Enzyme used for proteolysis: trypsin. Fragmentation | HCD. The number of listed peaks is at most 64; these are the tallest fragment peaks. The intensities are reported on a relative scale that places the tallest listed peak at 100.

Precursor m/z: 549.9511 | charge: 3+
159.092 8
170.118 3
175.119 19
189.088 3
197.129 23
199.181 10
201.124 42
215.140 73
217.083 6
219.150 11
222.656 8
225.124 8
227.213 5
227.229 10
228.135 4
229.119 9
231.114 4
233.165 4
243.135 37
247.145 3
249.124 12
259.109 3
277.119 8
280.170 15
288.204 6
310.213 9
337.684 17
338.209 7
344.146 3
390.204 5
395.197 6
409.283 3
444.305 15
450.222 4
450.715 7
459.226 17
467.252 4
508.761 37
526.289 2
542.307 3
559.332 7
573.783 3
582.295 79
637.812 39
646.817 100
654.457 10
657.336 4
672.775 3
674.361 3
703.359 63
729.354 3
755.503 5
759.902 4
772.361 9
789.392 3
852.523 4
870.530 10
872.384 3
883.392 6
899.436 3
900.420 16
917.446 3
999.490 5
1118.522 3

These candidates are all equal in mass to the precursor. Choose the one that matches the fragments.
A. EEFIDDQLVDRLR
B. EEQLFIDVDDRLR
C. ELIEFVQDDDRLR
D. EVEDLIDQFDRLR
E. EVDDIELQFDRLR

Answer C: ELIEFVQDDDRLR. b and y ion matches: 7 for A, 9 for B, 18 for C, 8 for D and 9 for E.

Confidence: 99%
Peak assignments: y10++ at 646.817, y9++ at 582.295, a2 at 215.140, y11++ at 703.359, y10-H2O++ at 637.812, y8++ at 508.761, b2 at 243.135, y1 at 175.119, y7++ at 459.226, y5++ at 337.684, y7-NH3 at 900.420, y3 at 444.305, y4++ at 280.170, int(EF-CO) at 249.124, int(FV-CO) at 219.150, y6-NH3 at 772.361, b2-H2O at 225.124, int(EF) at 277.119, y3++ at 222.656, y7-NH3++ at 450.715, y4 at 559.332, b3-H2O at 338.209, y6++ at 395.197, y2 at 288.204, y8-NH3 at 999.490, int(IEF) at 390.204, y7-H2O++ at 450.222, int(VQ) at 228.135, y5-NH3 at 657.336, y12++ at 759.902, b4-H2O at 467.252, y7 at 917.446, int(EF-H2O) at 259.109, y5 at 674.361, int(FV) at 247.145, y7-H2O at 899.436, y9-NH3++ at 573.783, y4-NH3 at 542.307, y6 at 789.392
Likely also present: DLDTPVLVVK/2 at m/z 549.82, with b2 at 229.119, b3 at 344.146, y6 at 654.457, y7 at 755.503, y8 at 870.530